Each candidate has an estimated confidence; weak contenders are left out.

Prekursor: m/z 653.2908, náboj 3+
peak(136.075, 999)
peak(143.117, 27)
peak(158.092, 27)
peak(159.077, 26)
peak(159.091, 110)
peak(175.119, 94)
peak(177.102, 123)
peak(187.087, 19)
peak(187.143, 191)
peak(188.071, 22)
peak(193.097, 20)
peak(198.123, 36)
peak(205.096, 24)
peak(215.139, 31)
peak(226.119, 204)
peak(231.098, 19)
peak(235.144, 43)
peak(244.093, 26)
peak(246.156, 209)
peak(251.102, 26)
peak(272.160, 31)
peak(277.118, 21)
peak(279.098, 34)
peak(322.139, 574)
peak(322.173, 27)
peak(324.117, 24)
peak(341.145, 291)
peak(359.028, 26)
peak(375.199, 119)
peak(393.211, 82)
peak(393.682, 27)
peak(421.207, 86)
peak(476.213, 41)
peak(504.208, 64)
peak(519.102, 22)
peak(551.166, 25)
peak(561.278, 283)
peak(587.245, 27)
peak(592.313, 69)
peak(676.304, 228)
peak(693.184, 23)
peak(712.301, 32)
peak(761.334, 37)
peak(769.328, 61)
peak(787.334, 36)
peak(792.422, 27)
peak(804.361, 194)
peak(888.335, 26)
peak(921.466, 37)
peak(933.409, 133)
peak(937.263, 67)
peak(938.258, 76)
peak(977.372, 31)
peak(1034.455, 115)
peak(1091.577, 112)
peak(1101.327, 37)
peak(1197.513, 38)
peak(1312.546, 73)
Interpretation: TGYVPQDYTEQDWEAR
Confidence: confident
Elemental formula: C86H120N22O31 | Precursor mass error: +0.8 ppm | Neutral mass: 1956.851 Da | Order not fixed by the main ion series: T1-G2, P5-Q6
Matched peaks: 136.08 (Y immonium); 158.09 (y1-NH3); 159.08 (b2); 159.09 (W immonium); 175.12 (y1); 198.12 (internal PQ-CO); 226.12 (internal PQ); 231.10 (internal TE); 244.09 (internal QD); 246.16 (y2); 251.10 (internal DY-CO); 279.10 (internal DY); 322.14 (b3); 341.15 (internal PQD); 375.20 (y3); 393.21 (a4); 393.68 (y6-H2O(2+)); 421.21 (b4); 504.21 (internal PQDY); 561.28 (y4); 676.30 (y5); 712.30 (y11-NH3(2+)); 761.33 (b7); 769.33 (y12(2+)); 787.33 (y6-NH3); 804.36 (y6); 933.41 (y7); 1034.46 (y8); 1197.51 (y9); 1312.55 (y10)

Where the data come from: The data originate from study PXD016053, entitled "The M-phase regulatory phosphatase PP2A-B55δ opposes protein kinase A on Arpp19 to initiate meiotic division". The sample analysed here came from Xenopus laevis. The protease used was trypsin. What were the spectra measured on? Q Exactive Plus.